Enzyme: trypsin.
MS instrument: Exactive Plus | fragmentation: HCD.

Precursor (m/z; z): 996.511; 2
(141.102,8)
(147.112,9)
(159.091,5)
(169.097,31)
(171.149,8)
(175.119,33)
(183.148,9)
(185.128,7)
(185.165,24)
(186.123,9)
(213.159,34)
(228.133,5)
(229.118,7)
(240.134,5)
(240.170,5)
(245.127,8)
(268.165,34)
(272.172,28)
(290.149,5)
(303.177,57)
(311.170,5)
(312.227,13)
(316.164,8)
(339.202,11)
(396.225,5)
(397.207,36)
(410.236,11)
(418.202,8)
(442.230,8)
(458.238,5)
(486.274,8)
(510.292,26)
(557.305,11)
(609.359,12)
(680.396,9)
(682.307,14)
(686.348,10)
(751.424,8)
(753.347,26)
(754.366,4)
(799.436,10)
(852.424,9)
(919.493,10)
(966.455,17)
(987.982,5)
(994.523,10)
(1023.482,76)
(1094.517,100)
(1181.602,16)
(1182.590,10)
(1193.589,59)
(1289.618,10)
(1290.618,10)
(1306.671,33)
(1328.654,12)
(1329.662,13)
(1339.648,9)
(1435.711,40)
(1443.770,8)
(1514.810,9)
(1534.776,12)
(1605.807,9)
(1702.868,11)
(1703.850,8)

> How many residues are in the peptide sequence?
20 residues long.

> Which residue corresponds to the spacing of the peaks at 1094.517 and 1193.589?
The residue matching the gap of 99.072 is valine (V), residue mass 99.068.

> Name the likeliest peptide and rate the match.
1) AAFPAVELVAGNVATYDGAR - 99%

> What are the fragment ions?
y1 at 175.119, y3 at 303.177, y4 at 418.202, y6 at 682.307, y7 at 753.347, y8 at 852.424, y9 at 966.455, y10 at 1023.482, y11 at 1094.517, y12 at 1193.589, y13 at 1306.671, y14 at 1435.711, y15 at 1534.776, y16 at 1605.807, y17 at 1702.868, b3 at 290.149, b5 at 458.238, b6 at 557.305, b7 at 686.348, b8 at 799.436, internal PA-CO at 141.102, internal PA at 169.097, internal LV-CO at 185.165, internal LV at 213.159, internal VAG at 228.133, internal VE at 229.118, internal FP at 245.127, internal PAV at 268.165, internal AFP at 316.164, internal PAVE at 397.207, internal PAVEL at 510.292, internal PAVELV at 609.359

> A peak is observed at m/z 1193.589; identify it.
The ion at m/z 1193.589 is y12, corresponding to the last 12 residues (VAGNVATYDGAR), charge 1+.

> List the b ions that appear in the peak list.
b3, b5, b6, b7 and b8.

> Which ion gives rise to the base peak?
m/z 1094.517 corresponds to y11, i.e. the last 11 residues (AGNVATYDGAR), charge 1+.